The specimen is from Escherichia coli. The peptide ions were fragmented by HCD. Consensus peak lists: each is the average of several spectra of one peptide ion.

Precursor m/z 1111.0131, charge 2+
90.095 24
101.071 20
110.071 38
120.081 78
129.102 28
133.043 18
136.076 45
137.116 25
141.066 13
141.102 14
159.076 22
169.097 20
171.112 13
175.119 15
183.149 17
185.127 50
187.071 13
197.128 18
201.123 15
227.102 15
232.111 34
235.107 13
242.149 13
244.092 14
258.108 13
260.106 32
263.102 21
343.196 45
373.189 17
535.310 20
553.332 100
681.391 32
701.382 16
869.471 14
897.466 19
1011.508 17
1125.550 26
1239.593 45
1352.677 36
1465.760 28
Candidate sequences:
- FDGNAC[+57.0215]VLLN[+0.9840]NNSEQPIGTR[+0.9840] | 0.10
- FDGNAC[+57.0215]VLLNNNSEQ[+0.9840]PIGTR[+0.9840] | 0.10
- FDGNAC[+57.0215]VLLNN[+0.9840]NSEQPIGTR[+0.9840] | 0.10
- FDGNAC[+57.0215]VLLNNN[+0.9840]SEQPIGTR[+0.9840] | 0.05
- something else | 0.65
Labelled peaks (top candidate): immonium Q at 101.07 | immonium F at 120.08 | immonium C(cam) at 133.04 | y1-NH3 at 159.08 | a2 at 235.11 | b2 at 263.10